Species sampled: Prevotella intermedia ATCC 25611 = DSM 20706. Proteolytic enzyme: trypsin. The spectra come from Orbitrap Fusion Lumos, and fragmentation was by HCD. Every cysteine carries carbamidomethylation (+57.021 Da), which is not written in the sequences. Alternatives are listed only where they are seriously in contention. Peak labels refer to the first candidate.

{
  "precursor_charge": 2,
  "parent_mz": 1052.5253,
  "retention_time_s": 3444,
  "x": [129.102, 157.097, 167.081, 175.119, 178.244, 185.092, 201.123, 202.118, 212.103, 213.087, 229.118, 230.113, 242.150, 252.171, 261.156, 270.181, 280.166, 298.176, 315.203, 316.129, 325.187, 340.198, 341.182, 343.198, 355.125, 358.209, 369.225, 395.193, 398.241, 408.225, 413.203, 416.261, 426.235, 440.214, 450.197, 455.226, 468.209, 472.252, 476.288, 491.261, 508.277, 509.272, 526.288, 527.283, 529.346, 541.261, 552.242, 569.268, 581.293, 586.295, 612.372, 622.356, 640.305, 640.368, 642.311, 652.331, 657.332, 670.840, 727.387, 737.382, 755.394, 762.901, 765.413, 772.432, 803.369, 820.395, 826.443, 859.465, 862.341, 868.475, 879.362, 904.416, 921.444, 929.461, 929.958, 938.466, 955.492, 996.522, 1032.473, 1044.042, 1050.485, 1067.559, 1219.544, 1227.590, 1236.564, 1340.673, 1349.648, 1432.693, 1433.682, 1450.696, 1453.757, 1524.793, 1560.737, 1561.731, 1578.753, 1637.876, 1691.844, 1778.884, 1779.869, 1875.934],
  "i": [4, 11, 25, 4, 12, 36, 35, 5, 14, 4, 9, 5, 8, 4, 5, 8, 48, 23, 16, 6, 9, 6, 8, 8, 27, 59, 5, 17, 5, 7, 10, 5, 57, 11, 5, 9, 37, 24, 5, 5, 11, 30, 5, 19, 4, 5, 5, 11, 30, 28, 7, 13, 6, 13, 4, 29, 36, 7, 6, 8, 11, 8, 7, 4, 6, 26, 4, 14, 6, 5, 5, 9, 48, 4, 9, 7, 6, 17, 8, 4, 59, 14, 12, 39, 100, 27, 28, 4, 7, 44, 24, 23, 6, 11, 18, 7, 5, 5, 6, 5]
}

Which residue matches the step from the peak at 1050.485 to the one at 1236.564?
Here the gap is 186.079, a match for tryptophan (W) with its residue mass of 186.079.

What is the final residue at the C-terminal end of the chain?
Lysine, K.

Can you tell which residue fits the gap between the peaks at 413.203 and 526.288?
Observed difference: 113.085. Matching residue: leucine or isoleucine (L/I). Residue mass: 113.084.

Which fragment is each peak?
y2+ (261.156), y3+ (358.209), y4+ (472.252), y5+ (586.295), y6+ (657.332), y7+ (820.395), y8+ (921.444), y9+ (1050.485), y10+ (1236.564), y11+ (1349.648), y12+ (1450.696), y13+ (1578.753), y14+ (1691.844), y15+ (1778.884), y16+ (1875.934), y16++ (938.466), b2+ (229.118), b4+ (413.203), b5+ (526.288), b7+ (755.394), b8+ (868.475), y1-H2O+ (129.102), y3-H2O+ (340.198), y3-NH3+ (341.182), y4-NH3+ (455.226), y5-NH3+ (569.268), y6-NH3+ (640.305), y7-NH3+ (803.369), y8-NH3+ (904.416), y9-H2O+ (1032.473), y10-NH3+ (1219.544), y12-H2O+ (1432.693), y12-NH3+ (1433.682), y13-H2O+ (1560.737), y13-NH3+ (1561.731), y16-H2O++ (929.461), y16-NH3++ (929.958), b4-H2O+ (395.193), b5-H2O+ (508.277), b7-H2O+ (737.382), a2+ (201.123), a3+ (298.176), int(PS-CO) (157.097), int(PS-H2O) (167.081), int(PS) (185.092), int(QT-CO) (202.118), int(NP) (212.103), int(QT) (230.113), int(LQ) (242.150), int(WE) (316.129), int(LQT-H2O) (325.187), int(LQT) (343.198), int(PSLQ) (426.235), int(TYAN) (450.197), int(PSLQT) (527.283), int(PSLQTL) (640.368)

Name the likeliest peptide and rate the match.
DIPSLQTLWETYANNPNK (almost certain, 99%)

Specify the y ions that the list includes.
y2, y3, y4, y5, y6, y7, y8, y9, y10, y11, y12, y13, y14, y15 and y16.

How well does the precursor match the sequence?
The calculated m/z equals 1052.5209; accordingly, the error equals +4.2 ppm.

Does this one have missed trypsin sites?
Count: 0.